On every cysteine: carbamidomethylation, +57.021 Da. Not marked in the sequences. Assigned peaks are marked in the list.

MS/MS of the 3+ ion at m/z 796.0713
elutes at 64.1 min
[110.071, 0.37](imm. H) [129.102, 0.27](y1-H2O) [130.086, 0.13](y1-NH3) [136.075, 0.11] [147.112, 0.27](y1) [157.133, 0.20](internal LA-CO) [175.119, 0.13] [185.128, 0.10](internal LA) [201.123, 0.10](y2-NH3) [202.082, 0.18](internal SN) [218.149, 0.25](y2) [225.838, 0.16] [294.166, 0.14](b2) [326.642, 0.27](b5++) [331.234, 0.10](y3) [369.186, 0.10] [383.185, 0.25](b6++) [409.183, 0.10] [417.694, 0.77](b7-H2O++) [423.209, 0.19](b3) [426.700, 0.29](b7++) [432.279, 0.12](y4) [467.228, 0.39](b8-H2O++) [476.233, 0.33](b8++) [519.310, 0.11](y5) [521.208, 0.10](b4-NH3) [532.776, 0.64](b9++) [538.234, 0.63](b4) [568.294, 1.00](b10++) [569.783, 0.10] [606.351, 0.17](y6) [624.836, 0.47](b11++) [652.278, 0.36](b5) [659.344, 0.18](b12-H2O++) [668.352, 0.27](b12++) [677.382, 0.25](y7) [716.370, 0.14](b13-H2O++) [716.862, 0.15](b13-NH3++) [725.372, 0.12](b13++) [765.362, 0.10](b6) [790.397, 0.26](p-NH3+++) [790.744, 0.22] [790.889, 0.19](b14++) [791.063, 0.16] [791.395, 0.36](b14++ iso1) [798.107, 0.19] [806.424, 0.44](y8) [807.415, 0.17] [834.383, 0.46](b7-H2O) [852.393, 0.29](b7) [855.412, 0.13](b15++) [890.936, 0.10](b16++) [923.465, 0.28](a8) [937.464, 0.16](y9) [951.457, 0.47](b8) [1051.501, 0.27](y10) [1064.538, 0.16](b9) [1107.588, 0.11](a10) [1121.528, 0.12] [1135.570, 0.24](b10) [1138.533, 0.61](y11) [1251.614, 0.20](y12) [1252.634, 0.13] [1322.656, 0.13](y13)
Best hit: RHEN(deam)NLSVLAISNMEASSTLAK
ID confidence: good
Lower-ranked matches: none in contention
Mods: deamidation on N4
Molecular formula: C99H168N30O36S
Monoisotopic mass: 2385.1958 Da
Bonds covered: 20 of 21
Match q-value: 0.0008

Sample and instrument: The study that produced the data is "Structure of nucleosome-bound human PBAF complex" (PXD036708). The origin of the sample is Homo sapiens. Experimental condition: strain: Expi293F; material: purified recombinant PBAF complex bound to acetylated nucleosome; treatment: DSS cross-linking with ADP-BeF3. Cleaved with trypsin. Tandem mass spectra were obtained on Q Exactive by means of HCD fragmentation.